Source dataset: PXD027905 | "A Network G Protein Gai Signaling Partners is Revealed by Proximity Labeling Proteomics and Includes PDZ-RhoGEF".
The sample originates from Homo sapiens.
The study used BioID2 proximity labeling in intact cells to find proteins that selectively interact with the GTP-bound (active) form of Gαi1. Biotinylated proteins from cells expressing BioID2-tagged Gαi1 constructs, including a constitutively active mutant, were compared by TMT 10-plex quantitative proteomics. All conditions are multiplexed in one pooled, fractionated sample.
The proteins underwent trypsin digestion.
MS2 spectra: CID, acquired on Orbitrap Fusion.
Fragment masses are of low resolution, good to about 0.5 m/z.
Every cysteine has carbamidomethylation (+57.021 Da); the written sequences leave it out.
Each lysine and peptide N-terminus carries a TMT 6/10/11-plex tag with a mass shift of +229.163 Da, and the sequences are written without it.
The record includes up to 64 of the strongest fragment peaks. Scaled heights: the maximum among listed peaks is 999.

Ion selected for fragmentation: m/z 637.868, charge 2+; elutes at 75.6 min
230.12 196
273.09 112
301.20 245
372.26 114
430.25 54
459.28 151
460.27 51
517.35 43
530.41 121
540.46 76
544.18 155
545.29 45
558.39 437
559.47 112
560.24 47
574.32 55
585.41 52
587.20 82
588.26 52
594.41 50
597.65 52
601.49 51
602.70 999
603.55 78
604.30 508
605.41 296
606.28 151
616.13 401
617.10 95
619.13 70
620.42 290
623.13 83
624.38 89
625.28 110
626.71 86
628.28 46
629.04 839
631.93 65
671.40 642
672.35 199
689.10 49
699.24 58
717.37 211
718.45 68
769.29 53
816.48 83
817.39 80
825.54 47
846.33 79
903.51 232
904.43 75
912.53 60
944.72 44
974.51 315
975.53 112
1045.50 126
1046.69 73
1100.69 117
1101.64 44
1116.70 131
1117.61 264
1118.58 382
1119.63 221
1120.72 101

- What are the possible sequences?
  AASVIPGSTSR
Posterior probability: 0.99

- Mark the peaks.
  a1 at 273.09 | b1 at 301.20 | b2 at 372.26 | b3 at 459.28 | b3 iso1 at 460.27 | a4 at 530.41 | b4-H2O at 540.46 | b4 at 558.39 | b4 iso1 at 559.47 | y6-NH3 at 587.20 | y6 at 604.30 | p-H2O^2 at 629.04 | b5 at 671.40 | b5 iso1 at 672.35 | y7 at 717.37 | y7 iso1 at 718.45 | y8 at 816.48 | b7 at 825.54 | y9 at 903.51 | y9 iso1 at 904.43 | b8 at 912.53 | y10 at 974.51 | y10 iso1 at 975.53 | b10 at 1100.69 | b10 iso1 at 1101.64

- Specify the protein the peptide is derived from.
  Calcium/calmodulin-dependent protein kinase kinase 1 (CAMKK1, Q8N5S9), residues 50 to 60.

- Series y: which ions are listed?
  y6, y7, y8, y9 and y10.